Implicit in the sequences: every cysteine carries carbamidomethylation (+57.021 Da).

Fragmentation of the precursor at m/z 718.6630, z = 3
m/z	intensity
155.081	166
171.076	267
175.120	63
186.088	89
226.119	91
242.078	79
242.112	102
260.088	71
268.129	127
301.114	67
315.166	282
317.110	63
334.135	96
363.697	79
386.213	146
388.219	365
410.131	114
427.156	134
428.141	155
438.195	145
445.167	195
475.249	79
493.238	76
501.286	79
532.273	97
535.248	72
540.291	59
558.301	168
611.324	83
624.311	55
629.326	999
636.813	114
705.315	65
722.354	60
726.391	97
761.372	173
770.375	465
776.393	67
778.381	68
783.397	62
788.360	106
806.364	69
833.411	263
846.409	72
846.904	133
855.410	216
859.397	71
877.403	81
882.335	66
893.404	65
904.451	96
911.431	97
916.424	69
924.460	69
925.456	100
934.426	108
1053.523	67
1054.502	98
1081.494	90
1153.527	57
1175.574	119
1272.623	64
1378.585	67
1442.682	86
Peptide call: GSDGQP[Oxidation]GPP[Oxidation]GPP[Oxidation]GTAGFPGSP[Oxidation]GAK 70%
Observed mass: 2152.967 Da
Assigned peaks:
155.081  int GP
171.076  int P[Oxidation]G
186.088  int GQ
242.078  b3-H2O
242.112  int QP[Oxidation]
260.088  b3
268.129  int P[Oxidation]GP
301.114  int DGQ
315.166  y7^2+
317.110  b4
388.219  y4
427.156  b5-H2O
428.141  b5-NH3
438.195  int P[Oxidation]GPP[Oxidation]G
445.167  b5
475.249  y5
532.273  y6
535.248  int P[Oxidation]GPP[Oxidation]GP
629.326  y7
636.813  y14^2+
761.372  y17-H2O^2+
770.375  y17^2+
776.393  y8
833.411  y9
846.409  y19-H2O^2+
846.904  y19-NH3^2+
855.410  y19^2+
904.451  y10
1175.574  y13
1272.623  y14
1378.585  b16
1442.682  y16

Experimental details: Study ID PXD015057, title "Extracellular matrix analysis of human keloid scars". The origin of the sample is Homo sapiens. Sample conditions: material: dermis (de-epithelialized skin); extract: 4 M guanidine hydrochloride (integral ECM fraction). Proteolysis was carried out with trypsin. The instrument was Q Exactive.